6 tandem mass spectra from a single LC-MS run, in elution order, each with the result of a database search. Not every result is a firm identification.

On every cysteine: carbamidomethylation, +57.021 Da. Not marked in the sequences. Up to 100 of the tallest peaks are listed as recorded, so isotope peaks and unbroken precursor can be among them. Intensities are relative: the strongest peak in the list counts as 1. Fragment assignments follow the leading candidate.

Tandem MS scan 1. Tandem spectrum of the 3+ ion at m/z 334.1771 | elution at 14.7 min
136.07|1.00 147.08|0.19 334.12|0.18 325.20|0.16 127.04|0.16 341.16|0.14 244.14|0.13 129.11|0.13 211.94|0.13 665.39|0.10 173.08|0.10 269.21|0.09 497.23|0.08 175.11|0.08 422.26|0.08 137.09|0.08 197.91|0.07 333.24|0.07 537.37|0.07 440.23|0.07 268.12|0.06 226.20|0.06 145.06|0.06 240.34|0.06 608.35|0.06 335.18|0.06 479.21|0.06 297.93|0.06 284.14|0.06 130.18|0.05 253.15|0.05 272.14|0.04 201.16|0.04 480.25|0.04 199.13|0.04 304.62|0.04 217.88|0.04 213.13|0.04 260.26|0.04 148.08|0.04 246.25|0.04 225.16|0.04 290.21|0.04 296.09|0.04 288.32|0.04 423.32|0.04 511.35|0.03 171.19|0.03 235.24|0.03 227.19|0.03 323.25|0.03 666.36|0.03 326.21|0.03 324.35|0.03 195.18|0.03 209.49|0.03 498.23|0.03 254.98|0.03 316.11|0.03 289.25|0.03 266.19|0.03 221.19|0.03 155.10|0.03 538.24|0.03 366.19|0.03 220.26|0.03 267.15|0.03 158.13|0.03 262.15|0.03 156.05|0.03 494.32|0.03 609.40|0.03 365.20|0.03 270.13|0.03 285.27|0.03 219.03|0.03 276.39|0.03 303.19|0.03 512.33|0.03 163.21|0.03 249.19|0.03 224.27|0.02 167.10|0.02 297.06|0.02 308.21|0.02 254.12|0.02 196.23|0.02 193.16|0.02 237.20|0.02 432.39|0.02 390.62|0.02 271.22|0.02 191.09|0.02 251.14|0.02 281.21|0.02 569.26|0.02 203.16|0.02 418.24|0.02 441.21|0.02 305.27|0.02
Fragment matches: -
Ranked matches: not identified

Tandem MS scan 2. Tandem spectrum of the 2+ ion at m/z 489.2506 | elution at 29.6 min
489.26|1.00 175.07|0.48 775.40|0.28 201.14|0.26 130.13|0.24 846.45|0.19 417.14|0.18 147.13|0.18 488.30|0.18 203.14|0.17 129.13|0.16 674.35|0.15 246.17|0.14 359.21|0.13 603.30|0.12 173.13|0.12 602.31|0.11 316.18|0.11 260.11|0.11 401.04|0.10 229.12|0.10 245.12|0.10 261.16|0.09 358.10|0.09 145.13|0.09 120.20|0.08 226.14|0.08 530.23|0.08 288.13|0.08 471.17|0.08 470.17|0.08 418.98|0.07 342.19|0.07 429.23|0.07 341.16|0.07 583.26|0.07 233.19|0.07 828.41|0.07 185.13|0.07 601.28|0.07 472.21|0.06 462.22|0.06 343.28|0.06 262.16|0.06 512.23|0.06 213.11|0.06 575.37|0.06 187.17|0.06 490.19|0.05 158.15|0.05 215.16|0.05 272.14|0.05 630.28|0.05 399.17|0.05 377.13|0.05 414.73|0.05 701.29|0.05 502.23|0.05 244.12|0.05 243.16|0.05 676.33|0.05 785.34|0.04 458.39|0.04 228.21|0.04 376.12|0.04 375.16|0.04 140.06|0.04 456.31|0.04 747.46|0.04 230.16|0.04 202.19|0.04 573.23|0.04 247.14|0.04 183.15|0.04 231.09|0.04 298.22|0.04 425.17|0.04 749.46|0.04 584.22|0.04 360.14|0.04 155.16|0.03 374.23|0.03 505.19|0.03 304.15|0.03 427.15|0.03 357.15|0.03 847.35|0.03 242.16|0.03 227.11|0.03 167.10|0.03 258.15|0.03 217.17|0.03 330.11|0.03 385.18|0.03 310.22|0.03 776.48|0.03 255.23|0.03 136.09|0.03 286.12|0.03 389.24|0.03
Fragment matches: y1-H2O = 129.13, y1 = 147.13, a2 = 175.07, b2-H2O = 185.13, b2 = 203.14, y2-NH3 = 229.12, y2 = 246.17, b3-H2O = 286.12, b3 = 304.15, y3-NH3 = 342.19, b4-H2O = 357.15, y3 = 359.21, y3 isotope = 360.14, b4 = 375.16, y5 = 603.30, y6 = 674.35, y7 = 775.40, y7 isotope = 776.48, y8-H2O = 828.41, y8 = 846.45, y8 isotope = 847.35
Ranked matches:
  MATADEIVK (0.99)
Matched intensity: 30%

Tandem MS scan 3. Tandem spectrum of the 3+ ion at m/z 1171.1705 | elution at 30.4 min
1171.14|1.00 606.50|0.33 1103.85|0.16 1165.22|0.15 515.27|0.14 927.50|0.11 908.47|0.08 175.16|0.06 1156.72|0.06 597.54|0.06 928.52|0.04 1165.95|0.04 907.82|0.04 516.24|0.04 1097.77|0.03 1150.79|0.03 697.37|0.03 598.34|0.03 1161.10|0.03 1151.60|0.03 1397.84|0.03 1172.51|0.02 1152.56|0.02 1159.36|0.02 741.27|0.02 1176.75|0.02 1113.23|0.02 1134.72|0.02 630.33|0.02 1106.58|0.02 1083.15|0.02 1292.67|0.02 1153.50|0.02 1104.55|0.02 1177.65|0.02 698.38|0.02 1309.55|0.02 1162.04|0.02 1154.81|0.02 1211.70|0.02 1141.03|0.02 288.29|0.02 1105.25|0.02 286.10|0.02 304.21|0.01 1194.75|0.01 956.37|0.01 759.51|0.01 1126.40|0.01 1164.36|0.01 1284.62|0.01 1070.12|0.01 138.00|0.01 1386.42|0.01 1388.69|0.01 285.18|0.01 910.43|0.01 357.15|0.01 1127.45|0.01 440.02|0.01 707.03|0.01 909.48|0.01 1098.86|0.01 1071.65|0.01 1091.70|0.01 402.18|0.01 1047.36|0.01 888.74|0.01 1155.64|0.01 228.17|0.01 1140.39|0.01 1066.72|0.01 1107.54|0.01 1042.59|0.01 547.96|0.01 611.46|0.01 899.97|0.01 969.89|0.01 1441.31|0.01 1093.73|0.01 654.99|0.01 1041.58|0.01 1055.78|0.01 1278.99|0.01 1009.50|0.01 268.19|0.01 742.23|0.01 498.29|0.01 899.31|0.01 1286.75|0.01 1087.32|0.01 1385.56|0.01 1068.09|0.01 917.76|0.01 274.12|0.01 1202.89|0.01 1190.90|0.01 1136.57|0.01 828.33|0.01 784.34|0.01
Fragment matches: -
Ranked matches: no confident match

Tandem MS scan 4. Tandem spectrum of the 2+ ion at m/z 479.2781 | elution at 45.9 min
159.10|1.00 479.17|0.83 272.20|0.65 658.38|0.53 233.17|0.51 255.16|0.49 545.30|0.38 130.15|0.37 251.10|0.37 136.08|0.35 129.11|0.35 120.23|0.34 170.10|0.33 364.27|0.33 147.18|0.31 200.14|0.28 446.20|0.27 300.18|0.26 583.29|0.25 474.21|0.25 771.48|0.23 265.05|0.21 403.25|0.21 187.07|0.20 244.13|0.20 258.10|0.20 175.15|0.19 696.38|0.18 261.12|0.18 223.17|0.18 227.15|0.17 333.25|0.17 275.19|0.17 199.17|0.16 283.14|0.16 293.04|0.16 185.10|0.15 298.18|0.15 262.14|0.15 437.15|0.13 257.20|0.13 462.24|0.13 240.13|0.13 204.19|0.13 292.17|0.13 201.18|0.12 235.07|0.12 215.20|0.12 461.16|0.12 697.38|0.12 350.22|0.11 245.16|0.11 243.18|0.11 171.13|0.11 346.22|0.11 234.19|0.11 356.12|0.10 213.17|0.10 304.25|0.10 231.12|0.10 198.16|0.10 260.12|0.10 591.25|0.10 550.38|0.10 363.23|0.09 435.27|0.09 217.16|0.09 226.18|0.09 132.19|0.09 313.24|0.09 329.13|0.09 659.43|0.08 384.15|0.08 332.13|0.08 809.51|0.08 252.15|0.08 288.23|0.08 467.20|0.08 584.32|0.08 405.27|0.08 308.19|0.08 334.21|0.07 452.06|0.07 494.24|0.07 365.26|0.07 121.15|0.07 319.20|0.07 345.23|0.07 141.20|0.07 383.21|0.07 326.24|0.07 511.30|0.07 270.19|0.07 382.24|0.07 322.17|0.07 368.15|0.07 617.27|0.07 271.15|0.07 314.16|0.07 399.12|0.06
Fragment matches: y1-H2O = 129.11, y1 = 147.18, y2-H2O = 257.20, a2 = 272.20, y2 = 275.19, b2 = 300.18, y3 = 346.22, y4 = 403.25, y5 = 474.21, y6 = 545.30, y7 = 658.38, y7 isotope = 659.43, y8 = 771.48
Ranked matches:
  WLLAAGAQK (0.99)
Matched intensity: 21%

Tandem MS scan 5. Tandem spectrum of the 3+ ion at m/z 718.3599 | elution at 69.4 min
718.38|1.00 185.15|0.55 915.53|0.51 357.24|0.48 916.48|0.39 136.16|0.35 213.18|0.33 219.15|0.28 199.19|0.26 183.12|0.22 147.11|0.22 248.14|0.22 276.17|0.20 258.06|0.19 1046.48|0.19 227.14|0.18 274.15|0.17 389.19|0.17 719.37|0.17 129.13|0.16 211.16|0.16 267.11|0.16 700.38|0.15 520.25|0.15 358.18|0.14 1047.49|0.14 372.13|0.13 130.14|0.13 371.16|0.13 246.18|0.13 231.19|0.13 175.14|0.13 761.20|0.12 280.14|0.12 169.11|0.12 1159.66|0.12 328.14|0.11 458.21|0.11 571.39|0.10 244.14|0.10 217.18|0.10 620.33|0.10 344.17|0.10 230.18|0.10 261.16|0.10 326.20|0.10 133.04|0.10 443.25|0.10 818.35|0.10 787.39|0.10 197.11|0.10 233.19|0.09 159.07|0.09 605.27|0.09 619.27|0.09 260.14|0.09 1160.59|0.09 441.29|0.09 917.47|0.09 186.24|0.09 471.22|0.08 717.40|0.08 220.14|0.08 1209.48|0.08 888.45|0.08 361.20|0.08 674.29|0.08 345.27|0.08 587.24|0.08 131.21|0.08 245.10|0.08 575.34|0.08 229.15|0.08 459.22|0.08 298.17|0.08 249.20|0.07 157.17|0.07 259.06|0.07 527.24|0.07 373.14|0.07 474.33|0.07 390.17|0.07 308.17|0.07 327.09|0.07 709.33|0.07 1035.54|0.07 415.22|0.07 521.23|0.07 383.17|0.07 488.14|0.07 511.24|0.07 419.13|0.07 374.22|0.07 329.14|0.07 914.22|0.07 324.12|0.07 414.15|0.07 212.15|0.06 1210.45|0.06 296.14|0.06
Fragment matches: -
Ranked matches: unassigned

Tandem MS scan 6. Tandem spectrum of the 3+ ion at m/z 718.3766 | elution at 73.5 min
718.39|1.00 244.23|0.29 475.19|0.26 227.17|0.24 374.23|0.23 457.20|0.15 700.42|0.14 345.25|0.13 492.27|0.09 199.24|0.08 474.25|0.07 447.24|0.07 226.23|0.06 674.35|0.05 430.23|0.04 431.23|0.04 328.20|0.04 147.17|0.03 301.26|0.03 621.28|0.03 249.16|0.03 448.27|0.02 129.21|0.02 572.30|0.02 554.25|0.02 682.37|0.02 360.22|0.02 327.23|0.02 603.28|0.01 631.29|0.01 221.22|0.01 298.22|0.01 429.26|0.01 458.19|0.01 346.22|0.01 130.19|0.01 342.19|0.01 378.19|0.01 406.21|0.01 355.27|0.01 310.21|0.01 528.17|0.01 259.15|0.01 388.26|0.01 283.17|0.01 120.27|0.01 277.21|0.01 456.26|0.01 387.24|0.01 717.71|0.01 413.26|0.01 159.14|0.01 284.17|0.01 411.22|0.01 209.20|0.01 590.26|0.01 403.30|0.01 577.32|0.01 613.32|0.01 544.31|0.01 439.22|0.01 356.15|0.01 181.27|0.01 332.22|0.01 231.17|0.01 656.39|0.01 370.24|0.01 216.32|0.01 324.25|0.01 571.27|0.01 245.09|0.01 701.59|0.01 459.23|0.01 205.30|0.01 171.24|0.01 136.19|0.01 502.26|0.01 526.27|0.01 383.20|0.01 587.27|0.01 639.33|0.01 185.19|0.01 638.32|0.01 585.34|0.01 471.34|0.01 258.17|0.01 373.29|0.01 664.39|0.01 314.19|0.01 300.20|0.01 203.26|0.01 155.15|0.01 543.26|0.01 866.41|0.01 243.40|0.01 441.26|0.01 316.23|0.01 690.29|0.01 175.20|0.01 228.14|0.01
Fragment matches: -
Ranked matches: no confident match

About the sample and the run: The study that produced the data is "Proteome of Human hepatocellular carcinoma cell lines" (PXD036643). The sample was sourced from Homo sapiens. Recorded for this sample: run type: fraction series; strain: HCCLM3; material: cultured cells; health: hepatocellular carcinoma; medium: DMEM with 10% fetal bovine serum; extract: whole-cell lysate tryptic peptides, high-pH reversed-phase fractionated; fraction: 1. Digestion: trypsin. Mass spectrometer: Q Exactive HF. Fragmentation method: HCD. Fragment masses are of low resolution, good to about 0.5 m/z.